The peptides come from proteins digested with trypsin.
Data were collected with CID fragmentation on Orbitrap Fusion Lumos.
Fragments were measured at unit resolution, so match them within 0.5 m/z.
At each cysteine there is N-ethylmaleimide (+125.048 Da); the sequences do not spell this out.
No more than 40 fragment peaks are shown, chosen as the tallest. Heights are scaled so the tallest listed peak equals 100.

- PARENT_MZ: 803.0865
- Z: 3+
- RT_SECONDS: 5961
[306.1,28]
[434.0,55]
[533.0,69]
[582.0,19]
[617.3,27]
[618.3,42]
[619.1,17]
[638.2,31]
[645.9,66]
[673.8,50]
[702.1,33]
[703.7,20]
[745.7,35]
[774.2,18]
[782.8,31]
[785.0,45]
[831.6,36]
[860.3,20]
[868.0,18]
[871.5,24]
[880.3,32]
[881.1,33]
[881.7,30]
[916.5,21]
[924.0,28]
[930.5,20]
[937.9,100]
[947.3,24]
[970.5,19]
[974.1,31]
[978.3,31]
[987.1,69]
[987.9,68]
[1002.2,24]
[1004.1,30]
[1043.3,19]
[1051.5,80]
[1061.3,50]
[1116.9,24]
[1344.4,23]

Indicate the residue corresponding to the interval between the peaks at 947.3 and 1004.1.
With a residue mass of 57.0, glycine (G) matches the gap of 56.8.

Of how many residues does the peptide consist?
Peptide length = 22 residues.

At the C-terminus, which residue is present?
That is arginine (R).

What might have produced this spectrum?
LLMEHPEAQIIAGGSDVLVQMR
Conf.: 0.99

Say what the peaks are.
306.1 -> y2+ +MR | 434.0 -> y3+ +Q | 533.0 -> y4+ +V | 645.9 -> y5+ +L | 860.3 -> y7+ +DV | 947.3 -> y8+ +S | 1004.1 -> y9+ +G | 1061.3 -> y10+ +G | 582.0 -> b10++ | 638.2 -> b11++ +I | 673.8 -> b12++ +A | 702.1 -> b13++ +G | 774.2 -> b15++ +GS | 831.6 -> b16++ +D | 881.1 -> b17++ +V | 937.9 -> b18++ +L | 1051.5 -> b20++ +VQ | 1116.9 -> b21++ +M | 1043.3 -> y10-H2O+ | 978.3 -> b19-H2O++

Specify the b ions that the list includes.
b10, b11, b12, b13, b15, b16, b17, b18, b20 and b21.

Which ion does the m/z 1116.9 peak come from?
m/z 1116.9 is b21++: the first 21 residues (LLMEHPEAQIIAGGSDVLVQM), charge 2+.

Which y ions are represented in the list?
y2, y3, y4, y5, y7, y8, y9 and y10.

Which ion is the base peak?
The annotation at m/z 937.9 is b18++, which stands for the first 18 residues (LLMEHPEAQIIAGGSDVL), charge 2+.